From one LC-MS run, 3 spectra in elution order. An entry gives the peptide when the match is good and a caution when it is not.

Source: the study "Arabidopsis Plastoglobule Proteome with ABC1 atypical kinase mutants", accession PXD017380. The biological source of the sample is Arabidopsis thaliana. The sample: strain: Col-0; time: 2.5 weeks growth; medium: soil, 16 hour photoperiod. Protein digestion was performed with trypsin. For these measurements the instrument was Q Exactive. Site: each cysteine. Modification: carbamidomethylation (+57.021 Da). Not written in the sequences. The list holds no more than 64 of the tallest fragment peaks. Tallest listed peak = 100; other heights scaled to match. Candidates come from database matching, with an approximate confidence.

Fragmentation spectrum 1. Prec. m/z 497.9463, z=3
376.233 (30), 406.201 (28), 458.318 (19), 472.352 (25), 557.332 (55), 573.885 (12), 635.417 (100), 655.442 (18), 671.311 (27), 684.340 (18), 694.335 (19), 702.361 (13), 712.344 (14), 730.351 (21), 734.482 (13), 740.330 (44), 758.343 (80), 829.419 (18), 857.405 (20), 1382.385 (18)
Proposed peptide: IS[+27.9949]RGDGGSVYVLIK (0.25) or [+27.9949]-ISRGDGGSVYVLIK (0.10)
Too few site-determining ions to place the modification firmly.
Fragment matches for the first candidate:
472.352  y4
635.417  y5
671.311  b7
730.351  a8
734.482  y6
740.330  b8-H2O
758.343  b8
829.419  a9
857.405  b9

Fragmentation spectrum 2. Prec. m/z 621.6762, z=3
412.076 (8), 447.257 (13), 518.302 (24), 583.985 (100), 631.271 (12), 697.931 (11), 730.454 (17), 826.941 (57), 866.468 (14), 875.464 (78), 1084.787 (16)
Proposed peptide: IPYDM[+15.9949]QLKQVLAN[+0.9840]GKK (0.75)
Fragment matches:
447.257  y4
518.302  y5
583.985  y15^3+
730.454  y7
826.941  y14^2+
866.468  y15-H2O^2+
875.464  y15^2+

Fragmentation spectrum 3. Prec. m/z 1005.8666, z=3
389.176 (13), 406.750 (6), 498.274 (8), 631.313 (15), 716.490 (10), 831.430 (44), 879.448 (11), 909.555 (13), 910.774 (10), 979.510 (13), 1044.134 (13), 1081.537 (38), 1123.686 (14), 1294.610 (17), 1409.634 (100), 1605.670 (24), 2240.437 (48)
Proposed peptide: GIVPLIKVDEISQTIDSDNFTVQNS[+27.9949]VR (0.35)
Fragment matches:
631.313  y5
831.430  y7
1294.610  y11
1409.634  y12